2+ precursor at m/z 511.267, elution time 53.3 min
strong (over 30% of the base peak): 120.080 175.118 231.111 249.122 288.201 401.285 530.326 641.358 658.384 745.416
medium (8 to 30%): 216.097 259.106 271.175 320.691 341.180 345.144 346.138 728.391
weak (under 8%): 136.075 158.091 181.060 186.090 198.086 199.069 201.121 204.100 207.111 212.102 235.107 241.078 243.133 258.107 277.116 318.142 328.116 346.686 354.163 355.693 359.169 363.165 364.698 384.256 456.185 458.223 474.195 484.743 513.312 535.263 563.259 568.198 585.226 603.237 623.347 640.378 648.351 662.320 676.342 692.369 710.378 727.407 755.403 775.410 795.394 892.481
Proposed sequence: EFSQEIIR
Certainty: 0.99
Mods: none | Formula: C45H72N12O15 | Cleavages seen: 7 of 7 | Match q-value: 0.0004 | Peptide ends: one end was not made by the enzyme
Ions assigned: [(120.080, "F immonium"), (158.091, "y1-NH3"), (175.118, "y1"), (198.086, "internal SQ-H2O"), (207.111, "internal FS-CO"), (216.097, "internal SQ"), (235.107, "internal FS"), (243.133, "internal EI"), (249.122, "a2"), (258.107, "internal QE"), (259.106, "b2-H2O"), (271.175, "y2-NH3"), (277.116, "b2"), (288.201, "y2"), (320.691, "y5-H2O²⁺"), (346.138, "b3-H2O"), (363.165, "internal FSQ"), (364.698, "y6-NH3²⁺"), (384.256, "y3-NH3"), (401.285, "y3"), (458.223, "internal SQEI"), (474.195, "b4-H2O"), (530.326, "y4"), (603.237, "b5-H2O"), (640.378, "y5-H2O"), (641.358, "y5-NH3"), (658.384, "y5"), (727.407, "y6-H2O"), (728.391, "y6-NH3"), (745.416, "y6"), (892.481, "y7")]

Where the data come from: The digest was prepared with trypsin. Instrument: Orbitrap Exploris 480 (fragmentation by HCD).